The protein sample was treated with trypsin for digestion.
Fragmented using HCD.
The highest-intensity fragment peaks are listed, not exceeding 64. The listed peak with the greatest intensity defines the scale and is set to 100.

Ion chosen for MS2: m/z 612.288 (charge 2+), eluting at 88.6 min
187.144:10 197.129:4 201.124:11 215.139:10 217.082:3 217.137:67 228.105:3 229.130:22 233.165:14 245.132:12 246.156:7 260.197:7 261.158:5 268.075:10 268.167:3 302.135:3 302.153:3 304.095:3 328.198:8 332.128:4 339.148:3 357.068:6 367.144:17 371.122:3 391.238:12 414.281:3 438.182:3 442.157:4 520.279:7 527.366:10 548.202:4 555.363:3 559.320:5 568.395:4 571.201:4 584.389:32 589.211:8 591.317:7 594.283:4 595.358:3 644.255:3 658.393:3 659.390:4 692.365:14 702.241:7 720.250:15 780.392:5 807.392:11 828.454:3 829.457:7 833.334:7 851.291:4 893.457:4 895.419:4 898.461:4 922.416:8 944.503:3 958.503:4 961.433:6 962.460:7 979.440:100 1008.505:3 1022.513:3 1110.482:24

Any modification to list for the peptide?
Nope.

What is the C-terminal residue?
Lysine (K).

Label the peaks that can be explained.
260.197 y2 +IK | 391.238 y3 +M | 520.279 y4 +E | 591.317 y5 +A | 692.365 y6 +T | 807.392 y7 +D | 922.416 y8 +D | 979.440 y9 +G | 1110.482 y10 +M | 245.132 b2 +LM | 302.153 b3 +G | 833.334 b8 | 961.433 y9-H2O | 217.137 a2 | 217.082 int(DT) | 302.135 int(TAE) | 304.095 int(MGD) | 332.128 int(AEM)

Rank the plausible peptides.
LMGDDTAEMIK
Posterior probability: 99%

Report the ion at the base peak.
At m/z 979.440 the ion is y9, which denotes the last 9 residues (GDDTAEMIK), charge 1+.